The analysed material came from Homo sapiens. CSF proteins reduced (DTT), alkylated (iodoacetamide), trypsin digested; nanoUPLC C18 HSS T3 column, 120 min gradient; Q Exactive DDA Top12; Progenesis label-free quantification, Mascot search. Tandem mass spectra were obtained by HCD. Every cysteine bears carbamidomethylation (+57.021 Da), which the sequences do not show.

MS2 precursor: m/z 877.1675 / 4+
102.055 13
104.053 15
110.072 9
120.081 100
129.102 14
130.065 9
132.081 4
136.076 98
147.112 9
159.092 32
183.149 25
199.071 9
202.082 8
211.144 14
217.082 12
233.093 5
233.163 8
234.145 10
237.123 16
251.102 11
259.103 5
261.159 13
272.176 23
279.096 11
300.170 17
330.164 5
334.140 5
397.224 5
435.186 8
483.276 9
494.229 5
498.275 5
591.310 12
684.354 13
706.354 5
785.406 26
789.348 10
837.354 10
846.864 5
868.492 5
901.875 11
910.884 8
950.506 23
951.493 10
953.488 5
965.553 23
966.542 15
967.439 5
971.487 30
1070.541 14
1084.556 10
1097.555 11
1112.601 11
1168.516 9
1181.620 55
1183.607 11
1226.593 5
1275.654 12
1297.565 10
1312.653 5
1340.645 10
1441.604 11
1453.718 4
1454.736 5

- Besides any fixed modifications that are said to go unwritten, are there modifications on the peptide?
  No, none to report.

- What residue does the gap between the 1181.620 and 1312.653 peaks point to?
  A difference of 131.033 is observed; it matches methionine (M), residue mass 131.040.

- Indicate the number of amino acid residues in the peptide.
  29 residues.

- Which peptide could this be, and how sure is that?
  {"YDILYHTDFESGYSEIFLMPLWTSYTVSK": "99%"}

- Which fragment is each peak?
  102.06  immonium E
104.05  immonium M
110.07  immonium H
120.08  immonium F
129.10  y1-H2O
136.08  immonium Y
147.11  y1
159.09  immonium W
183.15  int(PL-CO)
199.07  int(TD-H2O)
211.14  int(PL)
217.08  int(TD)
233.16  int(IF-CO)
234.15  y2
251.10  a2
261.16  int(IF)
272.18  int(LW-CO)
279.10  b2
300.17  int(LW)
330.16  int(SEI)
397.22  int(PLW)
591.31  y10++
684.35  y6
785.41  y7
837.35  b14-H2O++
901.88  b15-H2O++
910.88  b15++
951.49  y16++
953.49  y8-H2O
967.44  b16++
971.49  y8
1084.56  y9
1168.52  b9
1181.62  y10
1297.57  b10
1312.65  y11
1441.60  b12

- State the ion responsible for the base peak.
  Peak m/z 120.081 -> immonium F: the immonium ion of phenylalanine.

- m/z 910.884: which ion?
  The annotation at m/z 910.884 is b15++, which stands for the first 15 residues (YDILYHTDFESGYSE), charge 2+.

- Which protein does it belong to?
  Autotaxin (ENPP2, Q13822), residues 610 to 638.